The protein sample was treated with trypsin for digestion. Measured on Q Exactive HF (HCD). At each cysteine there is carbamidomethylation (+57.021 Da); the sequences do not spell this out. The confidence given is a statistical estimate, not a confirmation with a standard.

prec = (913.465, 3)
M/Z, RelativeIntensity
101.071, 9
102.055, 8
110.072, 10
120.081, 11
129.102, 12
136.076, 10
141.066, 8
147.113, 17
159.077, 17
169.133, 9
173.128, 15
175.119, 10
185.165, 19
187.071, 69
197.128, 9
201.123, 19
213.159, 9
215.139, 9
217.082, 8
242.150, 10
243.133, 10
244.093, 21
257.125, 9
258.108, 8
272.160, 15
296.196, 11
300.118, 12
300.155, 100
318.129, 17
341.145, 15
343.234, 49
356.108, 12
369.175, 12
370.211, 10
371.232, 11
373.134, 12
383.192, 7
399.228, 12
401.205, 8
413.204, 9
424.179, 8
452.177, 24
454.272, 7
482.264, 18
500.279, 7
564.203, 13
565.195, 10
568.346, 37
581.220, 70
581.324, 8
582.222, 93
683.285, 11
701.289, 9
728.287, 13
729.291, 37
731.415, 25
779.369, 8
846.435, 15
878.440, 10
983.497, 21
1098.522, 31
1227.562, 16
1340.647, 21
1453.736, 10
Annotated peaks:
ion	m/z
y1	147.113
y3	343.234
y5	568.346
y6	731.415
y7	846.435
y8	983.497
y9	1098.522
y10	1227.562
y11	1340.647
y12	1453.736
b2	187.071
b3	300.155
b4	399.228
y1-H2O	129.102
b5-H2O	482.264
b6-H2O	581.324
a2	159.077
a3	272.160
a4	371.232
PV-CO internal	169.133
VT-CO internal	173.128
LV-CO internal	185.165
PV internal	197.128
VT internal	201.123
LV internal	213.159
TL internal	215.139
SE internal	217.082
LQ internal	242.150
EL internal	243.133
QQ internal	257.125
SET-H2O internal	300.118
SET internal	318.129
LQQ internal	370.211
Q immonium	101.071
E immonium	102.055
H immonium	110.072
Y immonium	136.076
Top hit: GELVTVSETLQQILEN[Deamidated]HDYPQPVK
Est. probability: 99%
Mods: deamidation on N16
Molecular formula: C121H192N30O42
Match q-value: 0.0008
Precursor neutral mass: 2737.373 Da
Residues the ladder does not order: G1-E2, T5-Q12, P20-Q21, P22-V23